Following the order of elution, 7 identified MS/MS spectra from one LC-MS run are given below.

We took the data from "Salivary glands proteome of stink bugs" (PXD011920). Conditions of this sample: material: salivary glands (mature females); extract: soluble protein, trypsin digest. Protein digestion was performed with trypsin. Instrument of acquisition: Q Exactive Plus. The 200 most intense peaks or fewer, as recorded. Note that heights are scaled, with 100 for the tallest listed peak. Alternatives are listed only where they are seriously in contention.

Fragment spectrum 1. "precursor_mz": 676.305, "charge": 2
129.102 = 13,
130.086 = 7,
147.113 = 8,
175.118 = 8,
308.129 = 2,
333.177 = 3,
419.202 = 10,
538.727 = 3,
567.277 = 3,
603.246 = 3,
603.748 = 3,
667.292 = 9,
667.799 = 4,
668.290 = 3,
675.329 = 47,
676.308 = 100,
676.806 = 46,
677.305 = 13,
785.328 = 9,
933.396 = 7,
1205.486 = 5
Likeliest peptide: RFDHNDSFGEK
Reliability: 0.99
Precursor neutral mass: 1350.595 Da
Assigned peaks: 129.10 y1-H2O, 130.09 y1-NH3, 147.11 y1, 333.18 y3, 419.20 b3, 538.73 b9 2+, 567.28 y5, 603.25 b10 2+, 603.75 b10 2+ iso1, 667.29 p-H2O 2+, 667.80 p-H2O 2+ iso1, 785.33 b6, 933.40 y8, 1205.49 b10

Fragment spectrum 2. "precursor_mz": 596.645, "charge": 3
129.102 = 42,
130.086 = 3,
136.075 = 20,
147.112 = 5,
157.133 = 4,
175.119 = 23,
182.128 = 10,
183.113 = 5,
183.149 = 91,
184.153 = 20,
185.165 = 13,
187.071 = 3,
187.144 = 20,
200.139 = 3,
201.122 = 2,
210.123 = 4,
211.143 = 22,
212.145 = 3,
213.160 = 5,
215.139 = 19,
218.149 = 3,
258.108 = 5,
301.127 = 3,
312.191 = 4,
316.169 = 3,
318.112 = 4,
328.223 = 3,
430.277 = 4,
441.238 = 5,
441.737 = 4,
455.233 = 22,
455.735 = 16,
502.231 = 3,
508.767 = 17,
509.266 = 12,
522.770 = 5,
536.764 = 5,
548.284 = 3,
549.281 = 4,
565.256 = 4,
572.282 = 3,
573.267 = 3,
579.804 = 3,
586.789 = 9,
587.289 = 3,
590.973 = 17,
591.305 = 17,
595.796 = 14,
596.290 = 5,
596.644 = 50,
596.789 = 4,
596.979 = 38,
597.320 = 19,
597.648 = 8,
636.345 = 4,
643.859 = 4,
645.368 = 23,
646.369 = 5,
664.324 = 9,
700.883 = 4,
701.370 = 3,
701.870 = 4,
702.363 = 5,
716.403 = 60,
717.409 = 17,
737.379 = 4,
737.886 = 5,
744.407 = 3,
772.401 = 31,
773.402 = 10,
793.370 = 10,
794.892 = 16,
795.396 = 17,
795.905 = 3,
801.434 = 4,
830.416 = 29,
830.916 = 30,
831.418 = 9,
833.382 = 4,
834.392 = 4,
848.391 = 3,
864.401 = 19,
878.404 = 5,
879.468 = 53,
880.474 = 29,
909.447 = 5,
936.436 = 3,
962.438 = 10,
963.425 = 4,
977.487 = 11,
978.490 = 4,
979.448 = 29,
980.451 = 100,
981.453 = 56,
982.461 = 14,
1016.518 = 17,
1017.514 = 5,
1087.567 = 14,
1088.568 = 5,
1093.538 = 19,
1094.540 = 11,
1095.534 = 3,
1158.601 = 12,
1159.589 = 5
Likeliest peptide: KADAMLAAHYASQAALR
Reliability: 0.99
Precursor neutral mass: 1786.913 Da
Assigned peaks: 136.08 immonium Y, 175.12 y1, 182.13 b2-H2O, 183.11 b2-NH3, 187.07 internal-AD, 200.14 b2, 258.11 internal-ADA, 301.13 internal-HY, 316.17 internal-AML, 318.11 internal-DAM, 430.28 y4, 455.23 b9 2+, 455.74 b9 2+ iso1, 508.77 y9 2+, 509.27 y9 2+ iso1, 536.76 b10 2+, 572.28 b11 2+, 579.80 y11 2+, 590.97 p-NH3 3+, 591.31 p-NH3 3+ iso1, 596.64 p 3+, 596.98 p 3+ iso1, 636.35 y12 2+, 645.37 y6, 646.37 y6 iso1, 701.37 b7, 701.87 y13 2+, 716.40 y7, 717.41 y7 iso1, 737.38 y14 2+, 737.89 y14 2+ iso1, 744.41 a8, 772.40 b8, 773.40 b8 iso1, 794.89 y15 2+, 795.40 y15 2+ iso1, 795.91 y15 2+ iso2, 830.42 y16 2+, 830.92 y16 2+ iso1, 831.42 y16 2+ iso2, 879.47 y8, 880.47 y8 iso1, 1016.52 y9, 1017.51 y9 iso1, 1087.57 y10, 1088.57 y10 iso1, 1158.60 y11

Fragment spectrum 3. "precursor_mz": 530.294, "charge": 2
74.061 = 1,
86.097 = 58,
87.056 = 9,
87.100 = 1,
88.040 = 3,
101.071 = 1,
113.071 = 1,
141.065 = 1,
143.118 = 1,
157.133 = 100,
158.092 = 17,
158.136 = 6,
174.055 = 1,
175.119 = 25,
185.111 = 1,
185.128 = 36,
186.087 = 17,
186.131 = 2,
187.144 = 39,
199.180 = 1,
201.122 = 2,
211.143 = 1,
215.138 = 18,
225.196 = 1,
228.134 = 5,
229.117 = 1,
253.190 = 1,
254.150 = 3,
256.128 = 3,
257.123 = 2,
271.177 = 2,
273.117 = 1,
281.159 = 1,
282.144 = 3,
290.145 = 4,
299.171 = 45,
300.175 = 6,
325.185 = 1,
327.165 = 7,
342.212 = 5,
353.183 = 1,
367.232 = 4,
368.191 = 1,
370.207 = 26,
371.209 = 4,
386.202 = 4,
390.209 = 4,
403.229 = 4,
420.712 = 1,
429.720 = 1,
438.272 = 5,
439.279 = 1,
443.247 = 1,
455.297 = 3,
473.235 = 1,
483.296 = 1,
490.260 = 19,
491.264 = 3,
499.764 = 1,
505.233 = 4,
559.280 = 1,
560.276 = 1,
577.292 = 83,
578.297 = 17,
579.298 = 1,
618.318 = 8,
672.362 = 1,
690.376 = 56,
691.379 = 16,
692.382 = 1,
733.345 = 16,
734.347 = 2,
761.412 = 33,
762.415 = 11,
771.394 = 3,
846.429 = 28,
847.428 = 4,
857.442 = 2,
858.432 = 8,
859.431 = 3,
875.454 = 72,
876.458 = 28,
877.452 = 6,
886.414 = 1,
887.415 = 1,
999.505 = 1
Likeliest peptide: GLQALSSLDR
Reliability: 0.99
Precursor neutral mass: 1058.573 Da
Assigned peaks: 86.10 immonium L/I, 87.10 immonium L/I iso1, 88.04 immonium D, 101.07 immonium Q, 143.12 a2, 157.13 internal-AL-CO, 158.09 y1-NH3, 158.14 internal-AL-CO iso1, 175.12 y1, 185.13 internal-AL, 186.13 internal-AL iso1, 201.12 internal-LS, 229.12 internal-LD, 271.18 a3, 273.12 y2-NH3, 281.16 b3-H2O, 282.14 b3-NH3, 290.15 y2, 299.17 b3, 300.18 b3 iso1, 342.21 a4, 353.18 b4-NH3, 370.21 b4, 371.21 b4 iso1, 386.20 y3-NH3, 403.23 y3, 455.30 a5, 473.24 y4-NH3, 483.30 b5, 490.26 y4, 491.26 y4 iso1, 559.28 y5-H2O, 577.29 y5, 578.30 y5 iso1, 579.30 y5 iso2, 672.36 y6-H2O, 690.38 y6, 691.38 y6 iso1, 692.38 y6 iso2, 761.41 y7, 762.42 y7 iso1

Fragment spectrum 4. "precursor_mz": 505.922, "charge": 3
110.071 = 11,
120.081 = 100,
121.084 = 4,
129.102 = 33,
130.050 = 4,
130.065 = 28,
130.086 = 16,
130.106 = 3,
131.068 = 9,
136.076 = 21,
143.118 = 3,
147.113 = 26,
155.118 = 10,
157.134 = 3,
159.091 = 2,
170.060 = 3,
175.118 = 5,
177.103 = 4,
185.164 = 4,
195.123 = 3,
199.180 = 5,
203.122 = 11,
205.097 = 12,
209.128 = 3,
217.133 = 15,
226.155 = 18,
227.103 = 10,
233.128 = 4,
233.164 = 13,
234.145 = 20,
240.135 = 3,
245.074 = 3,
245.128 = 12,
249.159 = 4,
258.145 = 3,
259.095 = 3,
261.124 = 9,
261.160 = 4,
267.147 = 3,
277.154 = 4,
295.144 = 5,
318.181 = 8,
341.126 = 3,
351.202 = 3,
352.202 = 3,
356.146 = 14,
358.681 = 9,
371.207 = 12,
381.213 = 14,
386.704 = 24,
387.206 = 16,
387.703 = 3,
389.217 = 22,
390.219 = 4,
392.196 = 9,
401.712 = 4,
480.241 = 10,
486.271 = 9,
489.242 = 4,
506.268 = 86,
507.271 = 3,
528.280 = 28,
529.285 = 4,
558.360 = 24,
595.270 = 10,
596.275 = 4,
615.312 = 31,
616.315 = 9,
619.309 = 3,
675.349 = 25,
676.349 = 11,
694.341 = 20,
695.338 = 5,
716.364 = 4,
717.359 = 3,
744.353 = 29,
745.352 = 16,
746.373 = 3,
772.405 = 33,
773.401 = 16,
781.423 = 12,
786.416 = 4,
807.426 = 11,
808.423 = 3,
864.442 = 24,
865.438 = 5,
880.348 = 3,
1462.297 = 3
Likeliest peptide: KPYPEEPFFFSK
Reliability: 0.99
Precursor neutral mass: 1514.744 Da
Assigned peaks: 120.08 immonium F, 121.08 immonium F iso1, 129.10 y1-H2O, 130.09 y1-NH3, 136.08 immonium Y, 147.11 y1, 209.13 b2-NH3, 217.13 internal-PF-CO, 226.16 b2, 227.10 internal-PE, 233.13 internal-PY-CO, 234.15 y2, 245.13 internal-PF, 259.10 internal-EE, 261.12 internal-PY, 267.15 internal-FF-CO, 295.14 internal-FF, 356.15 internal-PEE, 371.21 b3-H2O, 381.21 y3, 386.70 y6 2+, 387.21 y6 2+ iso1, 389.22 b3, 390.22 b3 iso1, 392.20 internal-PFF, 486.27 b4, 528.28 y4, 529.29 y4 iso1, 615.31 b5, 616.32 b5 iso1, 675.35 y5, 676.35 y5 iso1, 694.34 y11 2+, 716.36 a6, 744.35 b6, 745.35 b6 iso1, 772.41 y6, 773.40 y6 iso1

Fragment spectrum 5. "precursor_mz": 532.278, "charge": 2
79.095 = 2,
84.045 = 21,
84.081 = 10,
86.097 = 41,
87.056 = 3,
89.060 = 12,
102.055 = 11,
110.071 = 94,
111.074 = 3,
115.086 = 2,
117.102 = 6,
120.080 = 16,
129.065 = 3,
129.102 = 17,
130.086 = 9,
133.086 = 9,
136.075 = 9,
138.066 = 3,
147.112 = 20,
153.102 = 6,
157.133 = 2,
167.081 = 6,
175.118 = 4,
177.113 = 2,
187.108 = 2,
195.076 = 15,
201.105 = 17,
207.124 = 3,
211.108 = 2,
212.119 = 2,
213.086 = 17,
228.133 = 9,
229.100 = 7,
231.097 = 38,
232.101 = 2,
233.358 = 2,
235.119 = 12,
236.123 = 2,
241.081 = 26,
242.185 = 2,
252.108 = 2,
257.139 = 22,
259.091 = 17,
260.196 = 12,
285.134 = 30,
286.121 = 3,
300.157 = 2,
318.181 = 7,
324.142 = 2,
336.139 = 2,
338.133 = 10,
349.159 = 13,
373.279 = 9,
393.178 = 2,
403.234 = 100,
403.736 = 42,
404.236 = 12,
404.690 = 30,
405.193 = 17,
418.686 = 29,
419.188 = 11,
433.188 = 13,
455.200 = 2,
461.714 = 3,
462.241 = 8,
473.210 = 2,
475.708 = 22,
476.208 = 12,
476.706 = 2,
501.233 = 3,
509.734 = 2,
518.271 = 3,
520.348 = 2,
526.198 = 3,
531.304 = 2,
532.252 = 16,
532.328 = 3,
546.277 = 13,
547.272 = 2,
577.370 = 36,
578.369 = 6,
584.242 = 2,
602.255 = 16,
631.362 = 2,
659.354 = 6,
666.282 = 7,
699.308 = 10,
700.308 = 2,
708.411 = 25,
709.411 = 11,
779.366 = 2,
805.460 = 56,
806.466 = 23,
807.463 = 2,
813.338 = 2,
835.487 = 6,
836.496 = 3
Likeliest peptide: EEPMGFILK
Reliability: 0.99
Precursor neutral mass: 1062.541 Da
Assigned peaks: 84.05 immonium E-H2O, 84.08 immonium K-NH3, 86.10 immonium L/I, 102.06 a1, 120.08 immonium F, 129.10 y1-H2O, 130.09 y1-NH3, 147.11 y1, 201.11 internal-PM-CO, 229.10 internal-PM, 231.10 a2, 232.10 a2 iso1, 241.08 b2-H2O, 242.19 y2-H2O, 259.09 b2, 260.20 y2, 286.12 internal-PMG, 318.18 internal-GFI, 336.14 internal-MGF, 338.13 b3-H2O, 373.28 y3, 403.23 y7 2+, 403.74 y7 2+ iso1, 404.24 y7 2+ iso2, 433.19 internal-PMGF, 520.35 y4, 526.20 b5-H2O, 546.28 internal-PMGFI, 577.37 y5, 578.37 y5 iso1, 659.35 internal-PMGFIL, 708.41 y6, 709.41 y6 iso1, 805.46 y7, 806.47 y7 iso1, 807.46 y7 iso2

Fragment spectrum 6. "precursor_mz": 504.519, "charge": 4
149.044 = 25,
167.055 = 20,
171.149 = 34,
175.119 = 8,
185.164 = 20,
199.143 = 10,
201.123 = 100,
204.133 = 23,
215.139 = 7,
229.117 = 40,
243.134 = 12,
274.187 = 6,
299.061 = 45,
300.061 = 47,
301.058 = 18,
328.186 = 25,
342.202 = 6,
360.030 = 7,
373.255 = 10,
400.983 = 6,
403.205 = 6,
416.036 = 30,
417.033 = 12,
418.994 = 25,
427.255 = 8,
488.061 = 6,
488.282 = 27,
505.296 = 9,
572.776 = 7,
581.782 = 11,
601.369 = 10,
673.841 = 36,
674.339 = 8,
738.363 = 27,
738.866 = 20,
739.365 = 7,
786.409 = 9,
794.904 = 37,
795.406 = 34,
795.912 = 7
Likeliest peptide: DLVVLEALEDIDKDKDGK
Reliability: 0.90
Precursor neutral mass: 2014.047 Da
Assigned peaks: 171.15 internal-VV-CO, 199.14 internal-VV, 201.12 a2, 204.13 y2, 215.14 internal-LE-CO, 229.12 b2, 243.13 internal-LE, 328.19 b3, 342.20 internal-VLE, 403.21 y7 2+, 427.26 b4, 572.78 y10-H2O 2+, 581.78 y10 2+, 673.84 y12 2+, 674.34 y12 2+ iso1, 738.36 y13 2+, 738.87 y13 2+ iso1, 739.37 y13 2+ iso2, 794.90 y14 2+, 795.41 y14 2+ iso1, 795.91 y14 2+ iso2

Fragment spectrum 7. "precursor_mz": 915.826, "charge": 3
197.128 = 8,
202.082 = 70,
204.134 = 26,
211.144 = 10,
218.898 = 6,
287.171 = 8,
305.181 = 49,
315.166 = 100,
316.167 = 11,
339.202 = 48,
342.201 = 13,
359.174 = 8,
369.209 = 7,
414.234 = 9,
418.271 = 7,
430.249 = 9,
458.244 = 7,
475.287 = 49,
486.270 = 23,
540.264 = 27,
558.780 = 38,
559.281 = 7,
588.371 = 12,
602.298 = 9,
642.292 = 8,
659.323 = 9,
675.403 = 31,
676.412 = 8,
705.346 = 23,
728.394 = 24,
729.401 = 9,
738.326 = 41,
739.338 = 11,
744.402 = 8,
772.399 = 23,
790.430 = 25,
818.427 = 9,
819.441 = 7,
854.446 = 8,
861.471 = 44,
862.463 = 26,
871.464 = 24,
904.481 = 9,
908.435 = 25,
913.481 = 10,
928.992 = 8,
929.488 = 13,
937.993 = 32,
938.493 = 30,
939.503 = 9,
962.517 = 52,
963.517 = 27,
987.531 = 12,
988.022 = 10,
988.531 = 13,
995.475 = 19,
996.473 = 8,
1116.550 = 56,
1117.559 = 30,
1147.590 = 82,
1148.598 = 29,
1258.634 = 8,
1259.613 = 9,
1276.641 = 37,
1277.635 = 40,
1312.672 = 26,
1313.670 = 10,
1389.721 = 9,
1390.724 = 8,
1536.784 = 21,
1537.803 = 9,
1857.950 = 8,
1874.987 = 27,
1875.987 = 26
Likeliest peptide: SNLVGMGIVPLQFLEGQSAESLGLTGK
Reliability: 0.90
Precursor neutral mass: 2744.456 Da
Assigned peaks: 197.13 internal-VP, 202.08 b2, 204.13 y2, 211.14 internal-PL, 287.17 a3, 305.18 y3, 315.17 b3, 316.17 b3 iso1, 339.20 internal-PLQ, 359.17 internal-GMGI, 414.23 b4, 418.27 y4, 475.29 y5, 486.27 internal-PLQF, 588.37 y6, 602.30 b6, 642.29 b7-NH3, 659.32 b7, 675.40 y7, 676.41 y7 iso1, 728.39 internal-PLQFLE, 729.40 internal-PLQFLE iso1, 744.40 a8, 772.40 b8, 854.45 b9-NH3, 871.46 b9, 928.99 y18-H2O 2+, 929.49 y18-NH3 2+, 937.99 y18 2+, 938.49 y18 2+ iso1, 962.52 y10, 963.52 y10 iso1, 987.53 y19 2+, 1147.59 y12, 1148.60 y12 iso1, 1258.63 y13-H2O, 1259.61 y13-NH3, 1276.64 y13, 1277.64 y13 iso1, 1389.72 y14, 1390.72 y14 iso1, 1536.78 y15, 1857.95 y18-NH3, 1874.99 y18, 1875.99 y18 iso1